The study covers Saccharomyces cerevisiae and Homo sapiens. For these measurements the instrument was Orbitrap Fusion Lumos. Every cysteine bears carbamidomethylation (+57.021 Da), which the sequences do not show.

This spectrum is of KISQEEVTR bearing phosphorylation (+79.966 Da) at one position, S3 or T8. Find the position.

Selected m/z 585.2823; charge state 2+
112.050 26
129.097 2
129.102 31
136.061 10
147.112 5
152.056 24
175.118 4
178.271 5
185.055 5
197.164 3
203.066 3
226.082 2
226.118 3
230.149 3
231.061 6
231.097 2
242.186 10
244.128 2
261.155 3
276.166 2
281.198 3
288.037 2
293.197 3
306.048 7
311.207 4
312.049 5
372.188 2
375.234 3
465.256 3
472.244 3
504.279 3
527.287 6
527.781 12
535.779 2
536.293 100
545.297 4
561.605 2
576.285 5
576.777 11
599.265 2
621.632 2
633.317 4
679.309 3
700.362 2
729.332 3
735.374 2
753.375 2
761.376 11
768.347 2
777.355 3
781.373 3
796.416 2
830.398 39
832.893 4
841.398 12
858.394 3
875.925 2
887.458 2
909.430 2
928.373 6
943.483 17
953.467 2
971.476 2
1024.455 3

A modification at S3 accounts for y3 at 375.234, y5 at 633.317 and y6 at 761.376, whereas one at T8 does not. The position is S3, as in KIS(ph)QEEVTR.

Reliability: confident, 99%
Labelled peaks:
175.118,y1
276.166,y2
375.234,y3
504.279,y4
633.317,y5
761.376,y6
928.373,y7
242.186,b2
244.128,y4-NH3++
372.188,y6-H2O++
830.398,y7-H3PO4
943.483,y8-H3PO4
472.244,y8-H3PO4++
311.207,b3-H3PO4
796.416,b7-H3PO4
536.293,precursor-H3PO4++